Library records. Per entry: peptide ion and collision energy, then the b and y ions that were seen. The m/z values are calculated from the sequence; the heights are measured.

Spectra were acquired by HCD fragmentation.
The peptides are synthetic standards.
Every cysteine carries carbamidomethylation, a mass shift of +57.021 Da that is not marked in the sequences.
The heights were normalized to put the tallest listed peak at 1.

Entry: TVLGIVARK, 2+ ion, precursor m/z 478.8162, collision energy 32
MZ=147.113 height=0.010 annotation=y1
MZ=201.123 height=0.570 annotation=b2
MZ=293.705 height=0.040 annotation=y5²⁺
MZ=303.214 height=0.010 annotation=y2
MZ=314.207 height=0.040 annotation=b3
MZ=322.216 height=0.060 annotation=y6²⁺
MZ=371.229 height=0.050 annotation=b4
MZ=374.251 height=0.080 annotation=y3
MZ=378.758 height=0.340 annotation=y7²⁺
MZ=428.292 height=0.030 annotation=y8²⁺
MZ=473.319 height=0.250 annotation=y4
MZ=586.404 height=0.110 annotation=y5
MZ=643.425 height=0.710 annotation=y6
MZ=756.509 height=1.000 annotation=y7

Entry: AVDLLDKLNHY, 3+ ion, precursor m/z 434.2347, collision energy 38
MZ=171.113 height=0.410 annotation=b2
MZ=182.081 height=0.130 annotation=y1
MZ=286.140 height=0.140 annotation=b3
MZ=319.140 height=1.000 annotation=y2
MZ=337.685 height=0.080 annotation=y5²⁺
MZ=395.198 height=0.110 annotation=y6²⁺
MZ=399.224 height=0.010 annotation=b4
MZ=433.183 height=0.520 annotation=y3
MZ=451.740 height=0.160 annotation=y7²⁺
MZ=508.282 height=0.070 annotation=y8²⁺
MZ=546.267 height=0.300 annotation=y4
MZ=565.796 height=0.040 annotation=y9²⁺
MZ=627.335 height=0.020 annotation=b6
MZ=674.362 height=0.300 annotation=y5
MZ=789.389 height=0.480 annotation=y6
MZ=902.473 height=0.230 annotation=y7
MZ=1015.557 height=0.020 annotation=y8
MZ=1130.584 height=0.010 annotation=y9

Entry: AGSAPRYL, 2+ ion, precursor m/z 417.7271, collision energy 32
MZ=129.066 height=0.130 annotation=b2
MZ=132.102 height=0.020 annotation=y1
MZ=216.098 height=0.120 annotation=b3
MZ=274.663 height=0.180 annotation=y4²⁺
MZ=295.165 height=0.010 annotation=y2
MZ=310.182 height=0.010 annotation=y5²⁺
MZ=451.266 height=0.050 annotation=y3
MZ=548.319 height=1.000 annotation=y4
MZ=619.356 height=0.180 annotation=y5
MZ=706.388 height=0.230 annotation=y6
MZ=763.410 height=0.210 annotation=y7

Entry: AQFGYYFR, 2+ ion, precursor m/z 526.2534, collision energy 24
MZ=175.119 height=0.010 annotation=y1
MZ=200.103 height=0.500 annotation=b2
MZ=322.187 height=0.020 annotation=y2
MZ=347.171 height=0.060 annotation=b3
MZ=426.706 height=0.050 annotation=y6²⁺
MZ=485.251 height=0.070 annotation=y3
MZ=490.735 height=0.030 annotation=y7²⁺
MZ=648.314 height=0.060 annotation=y4
MZ=705.336 height=0.340 annotation=y5
MZ=852.404 height=1.000 annotation=y6

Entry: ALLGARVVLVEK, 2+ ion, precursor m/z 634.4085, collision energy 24
MZ=147.113 height=0.430 annotation=y1
MZ=185.128 height=0.160 annotation=b2
MZ=276.155 height=0.700 annotation=y2
MZ=298.213 height=0.040 annotation=b3
MZ=375.224 height=0.210 annotation=y3
MZ=390.758 height=0.040 annotation=b8²⁺
MZ=447.300 height=0.120 annotation=b9²⁺
MZ=485.806 height=0.080 annotation=y9²⁺
MZ=488.308 height=0.170 annotation=y4
MZ=496.834 height=0.090 annotation=b10²⁺
MZ=542.348 height=0.190 annotation=y10²⁺
MZ=561.356 height=0.070 annotation=b11²⁺
MZ=582.372 height=0.050 annotation=b6
MZ=598.890 height=0.060 annotation=y11²⁺
MZ=681.441 height=0.090 annotation=b7
MZ=686.445 height=0.030 annotation=y6
MZ=780.509 height=0.280 annotation=b8
MZ=893.593 height=0.510 annotation=b9
MZ=970.604 height=0.150 annotation=y9
MZ=992.661 height=1.000 annotation=b10
MZ=1083.688 height=0.120 annotation=y10
MZ=1121.704 height=0.780 annotation=b11

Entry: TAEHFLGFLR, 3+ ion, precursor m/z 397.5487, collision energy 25
MZ=173.092 height=0.160 annotation=b2
MZ=175.119 height=0.100 annotation=y1
MZ=218.139 height=0.040 annotation=y3²⁺
MZ=220.100 height=0.020 annotation=b4²⁺
MZ=288.203 height=0.150 annotation=y2
MZ=293.635 height=0.030 annotation=b5²⁺
MZ=435.271 height=0.140 annotation=y3
MZ=439.194 height=0.150 annotation=b4
MZ=445.256 height=0.520 annotation=y7²⁺
MZ=492.293 height=1.000 annotation=y4
MZ=509.777 height=0.290 annotation=y8²⁺
MZ=545.296 height=0.700 annotation=y9²⁺
MZ=586.262 height=0.120 annotation=b5
MZ=605.377 height=0.420 annotation=y5
MZ=752.445 height=0.440 annotation=y6
MZ=756.367 height=0.020 annotation=b7
MZ=889.504 height=0.040 annotation=y7

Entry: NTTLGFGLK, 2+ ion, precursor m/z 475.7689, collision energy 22
MZ=147.113 height=0.040 annotation=y1
MZ=216.098 height=0.490 annotation=b2
MZ=317.146 height=0.040 annotation=b3
MZ=317.218 height=0.050 annotation=y3
MZ=317.700 height=0.010 annotation=y6²⁺
MZ=368.224 height=0.020 annotation=y7²⁺
MZ=418.747 height=0.100 annotation=y8²⁺
MZ=430.230 height=0.010 annotation=b4
MZ=464.287 height=0.040 annotation=y4
MZ=521.308 height=0.340 annotation=y5
MZ=634.392 height=0.390 annotation=y6
MZ=735.440 height=1.000 annotation=y7
MZ=836.488 height=0.070 annotation=y8

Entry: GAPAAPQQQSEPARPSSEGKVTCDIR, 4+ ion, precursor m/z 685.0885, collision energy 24
MZ=226.119 height=0.054 annotation=b3
MZ=288.203 height=0.162 annotation=y2
MZ=297.156 height=0.081 annotation=b4
MZ=368.193 height=0.297 annotation=b5
MZ=593.304 height=0.081 annotation=b7
MZ=790.720 height=1.000 annotation=y21³⁺
MZ=814.399 height=0.189 annotation=y22³⁺
MZ=838.078 height=0.054 annotation=y23³⁺
MZ=870.429 height=0.108 annotation=y24³⁺

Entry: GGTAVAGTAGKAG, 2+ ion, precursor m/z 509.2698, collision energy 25
MZ=147.076 height=0.080 annotation=y2
MZ=216.098 height=0.170 annotation=b3
MZ=275.171 height=0.040 annotation=y3
MZ=287.135 height=0.520 annotation=b4
MZ=332.193 height=0.120 annotation=y4
MZ=366.206 height=0.020 annotation=y9²⁺
MZ=386.203 height=0.490 annotation=b5
MZ=403.230 height=0.110 annotation=y5
MZ=436.235 height=0.070 annotation=b11²⁺
MZ=457.241 height=0.240 annotation=b6
MZ=471.754 height=0.200 annotation=b12²⁺
MZ=504.278 height=0.090 annotation=y6
MZ=514.262 height=0.030 annotation=b7
MZ=561.299 height=0.670 annotation=y7
MZ=615.310 height=0.060 annotation=b8
MZ=632.336 height=1.000 annotation=y8
MZ=686.347 height=0.050 annotation=b9
MZ=731.405 height=0.420 annotation=y9
MZ=743.368 height=0.020 annotation=b10
MZ=802.442 height=0.060 annotation=y10
MZ=871.463 height=0.070 annotation=b11

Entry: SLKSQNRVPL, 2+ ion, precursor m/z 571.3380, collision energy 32
MZ=201.123 height=0.070 annotation=b2
MZ=229.155 height=0.510 annotation=y2
MZ=328.223 height=0.020 annotation=y3
MZ=329.218 height=0.030 annotation=b3
MZ=407.730 height=0.110 annotation=b7²⁺
MZ=416.250 height=0.040 annotation=b4
MZ=457.264 height=0.080 annotation=b8²⁺
MZ=471.280 height=0.470 annotation=y8²⁺
MZ=484.324 height=0.050 annotation=y4
MZ=505.791 height=0.030 annotation=b9²⁺
MZ=527.822 height=0.040 annotation=y9²⁺
MZ=598.367 height=0.080 annotation=y5
MZ=726.426 height=0.170 annotation=y6
MZ=813.458 height=1.000 annotation=y7
MZ=814.453 height=0.360 annotation=b7
MZ=913.521 height=0.200 annotation=b8
MZ=941.553 height=0.340 annotation=y8

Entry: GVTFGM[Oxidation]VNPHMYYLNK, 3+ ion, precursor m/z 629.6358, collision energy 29
MZ=147.113 height=0.290 annotation=y1
MZ=157.097 height=0.360 annotation=b2
MZ=258.145 height=0.230 annotation=b3
MZ=261.156 height=0.230 annotation=y2
MZ=374.240 height=0.060 annotation=y3
MZ=484.737 height=0.070 annotation=y7²⁺
MZ=533.263 height=0.080 annotation=y8²⁺
MZ=537.303 height=0.060 annotation=y4
MZ=590.284 height=0.050 annotation=y9²⁺
MZ=639.819 height=0.080 annotation=y10²⁺
MZ=700.366 height=0.140 annotation=y5
MZ=713.336 height=0.050 annotation=y11²⁺
MZ=741.847 height=1.000 annotation=y12²⁺
MZ=815.381 height=0.310 annotation=y13²⁺
MZ=831.407 height=0.220 annotation=y6
MZ=865.905 height=0.240 annotation=y14²⁺
MZ=968.466 height=0.050 annotation=y7
MZ=1065.519 height=0.300 annotation=y8
MZ=1179.562 height=0.070 annotation=y9

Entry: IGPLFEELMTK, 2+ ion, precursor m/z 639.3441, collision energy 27
MZ=147.113 height=0.030 annotation=y1
MZ=171.113 height=0.030 annotation=b2
MZ=248.160 height=0.040 annotation=y2
MZ=268.166 height=0.080 annotation=b3
MZ=379.201 height=0.040 annotation=y3
MZ=381.250 height=0.030 annotation=b4
MZ=492.285 height=0.030 annotation=y4
MZ=528.318 height=0.030 annotation=b5
MZ=554.291 height=1.000 annotation=y9²⁺
MZ=582.802 height=0.250 annotation=y10²⁺
MZ=621.328 height=0.050 annotation=y5
MZ=750.370 height=0.150 annotation=y6
MZ=786.403 height=0.010 annotation=b7
MZ=897.439 height=0.400 annotation=y7
MZ=1010.523 height=0.090 annotation=y8
MZ=1107.575 height=0.070 annotation=y9
MZ=1164.597 height=0.170 annotation=y10